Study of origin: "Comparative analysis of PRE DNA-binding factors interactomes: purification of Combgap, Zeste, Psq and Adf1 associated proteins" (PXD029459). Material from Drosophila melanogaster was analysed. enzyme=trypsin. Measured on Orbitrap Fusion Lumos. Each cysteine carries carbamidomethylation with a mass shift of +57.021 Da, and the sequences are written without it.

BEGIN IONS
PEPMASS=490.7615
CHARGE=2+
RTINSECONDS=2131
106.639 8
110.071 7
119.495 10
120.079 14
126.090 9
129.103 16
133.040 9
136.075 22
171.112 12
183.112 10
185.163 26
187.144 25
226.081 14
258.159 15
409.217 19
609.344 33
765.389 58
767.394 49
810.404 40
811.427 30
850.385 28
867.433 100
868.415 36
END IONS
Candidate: LGSNSLFSR, probability 99%
Modified residues: none
Chemical formula: C42H69N13O14
Theoretical neutral mass: 979.5087 Da
Precursor mass error: -0.3 ppm
Share of listed intensity explained: 37%
Backbone bonds with an ion: 4 of 8
Order not shown by the fragments: S3-N4, S5-L6, F7-R9
Fragment matches: 867.433: y(8), 810.404: y(7), 609.344: y(5), 409.217: y(3), 120.079: imm. F, 171.112: b(2)